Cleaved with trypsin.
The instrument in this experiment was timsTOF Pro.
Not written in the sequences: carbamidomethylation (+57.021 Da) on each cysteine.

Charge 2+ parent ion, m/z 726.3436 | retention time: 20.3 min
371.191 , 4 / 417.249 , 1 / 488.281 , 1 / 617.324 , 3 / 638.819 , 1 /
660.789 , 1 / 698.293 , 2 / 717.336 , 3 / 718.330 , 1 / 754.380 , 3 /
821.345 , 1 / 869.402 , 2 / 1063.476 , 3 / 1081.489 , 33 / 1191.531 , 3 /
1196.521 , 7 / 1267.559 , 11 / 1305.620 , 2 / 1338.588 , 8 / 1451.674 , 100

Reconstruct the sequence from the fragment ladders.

The precursor's neutral mass is 1450.673 Da, given m/z 726.3436 and charge 2+.

y series, C-terminal end first, starting from the mass of water plus a proton (19.018):
y? 417.249: +398.231 = a gap that this step does not resolve
y? 488.281: +71.032 = A
y? 617.324: +129.043 = E
y? 754.380: +137.056 = H
y? 869.402: +115.022 = D
y? 1081.489: +212.087 = maybe D + P; order not shown
y? 1196.521: +115.032 = D
y? 1267.559: +71.038 = A
y? 1338.588: +71.029 = A
Last y ion to MH+: 113.09 = L/I

The b series goes from the N-terminus, and its starting value is a proton (1.007):
b? 371.191: +370.184 = a gap that this step does not resolve
b? 698.293: +327.102 = a gap that this step does not resolve
b? 1191.531: +493.238 = a gap that this step does not resolve
Delta (MH+ - H2O - last b): 242.14 = maybe E + L/I, or K + N; order not shown

Given the precursor mass, the b ion at 1191.531 and the y ion at 417.249 break bonds that are 156.09 apart: R

So far the sequence reads LAAD(212.087 Da)DHEAR(242.14 Da), with masses in place of the unread parts. Read L as L or I.

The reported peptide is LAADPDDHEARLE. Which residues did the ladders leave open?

PD accounts for the 212.087 gap (calc. 212.080).
LE accounts for the 242.14 gap (calc. 242.127).
Whole peptide: calculated 1450.669 Da, measured 1450.673.

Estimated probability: 0.99
Labelled peaks: 371.19: b4+, 417.25: y3+, 488.28: y4+, 617.32: y5+, 660.79: y12-H2O++, 698.29: b7+, 717.34: parent-H2O++, 754.38: y6+, 869.40: y7+, 1063.48: y9-H2O+, 1081.49: y9+, 1191.53: b11+, 1196.52: y10+, 1267.56: y11+, 1338.59: y12+, 1451.67: parent+